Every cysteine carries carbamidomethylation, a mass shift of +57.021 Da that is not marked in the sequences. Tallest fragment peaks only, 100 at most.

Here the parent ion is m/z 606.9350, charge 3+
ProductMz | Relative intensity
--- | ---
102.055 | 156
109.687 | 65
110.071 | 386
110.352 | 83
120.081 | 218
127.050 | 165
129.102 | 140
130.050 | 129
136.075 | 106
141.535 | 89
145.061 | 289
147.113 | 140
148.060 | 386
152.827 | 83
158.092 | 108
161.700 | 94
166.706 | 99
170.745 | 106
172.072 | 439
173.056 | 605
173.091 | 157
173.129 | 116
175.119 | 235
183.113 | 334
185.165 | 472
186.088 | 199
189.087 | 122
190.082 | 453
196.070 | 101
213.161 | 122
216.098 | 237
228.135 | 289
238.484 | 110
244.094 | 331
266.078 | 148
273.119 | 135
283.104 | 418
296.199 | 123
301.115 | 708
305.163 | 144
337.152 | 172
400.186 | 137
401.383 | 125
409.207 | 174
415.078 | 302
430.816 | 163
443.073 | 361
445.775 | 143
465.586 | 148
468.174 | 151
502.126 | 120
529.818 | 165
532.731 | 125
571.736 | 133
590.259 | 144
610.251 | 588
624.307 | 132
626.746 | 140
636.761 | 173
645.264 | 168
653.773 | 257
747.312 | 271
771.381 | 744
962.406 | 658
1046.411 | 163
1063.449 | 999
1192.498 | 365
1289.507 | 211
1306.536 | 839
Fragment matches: 102.055 (immonium E) | 110.071 (immonium H) | 130.050 (y(1)-H2O) | 145.061 (a(2)) | 148.060 (y(1)) | 158.092 (int GQ-CO) | 173.056 (b(2)) | 185.165 (int VI-CO) | 186.088 (int GQ) | 189.087 (int TS) | 213.161 (int VI) | 216.098 (int SQ) | 228.135 (int QV) | 244.094 (int NE) | 273.119 (a(3)) | 283.104 (b(3)-H2O) | 301.115 (b(3)) | 400.186 (b(4)) | 610.251 (y(5)) | 645.264 (y(11)-NH3++) | 653.773 (y(11)++) | 747.312 (y(6)) | 962.406 (y(8)) | 1046.411 (y(9)-NH3) | 1063.449 (y(9)) | 1192.498 (y(10)) | 1289.507 (y(11)-NH3) | 1306.536 (y(11))
Rank 1: DGQVINETSQHHD(-18.01)DLE
How sure: tentative, 40%
Could also be: DGQVINETSQHHDD(-18.01)LE [tentative, 40%]
Protein: Vimentin (VIM, P08670)

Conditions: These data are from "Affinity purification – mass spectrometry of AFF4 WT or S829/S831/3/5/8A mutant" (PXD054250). The biological source of the sample is Homo sapiens. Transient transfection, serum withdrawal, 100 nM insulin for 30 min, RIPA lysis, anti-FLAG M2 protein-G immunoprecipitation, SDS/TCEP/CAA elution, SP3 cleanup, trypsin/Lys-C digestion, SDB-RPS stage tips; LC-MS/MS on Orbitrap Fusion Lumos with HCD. Sample conditions: strain: HEK293T; material: cells; treatment: insulin; dose: 100 nM; time: 30 min; extract: anti-FLAG immunoprecipitation. Enzyme used for proteolysis: trypsin. Note that the instrument was Orbitrap Fusion Lumos. Fragment peaks have been charge-reduced to 1+ wherever their charge could be determined.